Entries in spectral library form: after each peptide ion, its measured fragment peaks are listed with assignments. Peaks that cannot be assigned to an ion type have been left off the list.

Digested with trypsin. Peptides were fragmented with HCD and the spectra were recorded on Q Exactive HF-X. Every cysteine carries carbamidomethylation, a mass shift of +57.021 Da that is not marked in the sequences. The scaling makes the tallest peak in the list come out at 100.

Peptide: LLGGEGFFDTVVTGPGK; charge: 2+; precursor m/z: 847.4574
> 120.082 23 "immonium F"
> 129.104 16 "y1-H2O"
> 147.115 11 "y1"
> 187.073 9 "int GE"
> 199.183 100 "a2"
> 204.137 15 "y2"
> 227.178 43 "b2"
> 228.137 12 "int LGG"
> 244.096 30 "int GGE"
> 284.200 12 "b3"
> 301.191 29 "y3"
> 357.181 24 "int LGGE"
> 358.214 46 "y4"
> 391.166 11 "int GEGF"
> 459.262 66 "y5"
> 558.333 36 "y6"
> 656.351 11 "b7-H2O"
> 657.406 11 "y7"
> 758.454 24 "y8"
> 873.478 40 "y9"
> 1020.549 73 "y10"
> 1167.616 22 "y11"
> 1224.641 56 "y12"
> 1410.712 11 "y14"
> 1467.729 47 "y15"
Assignment confidence: almost certain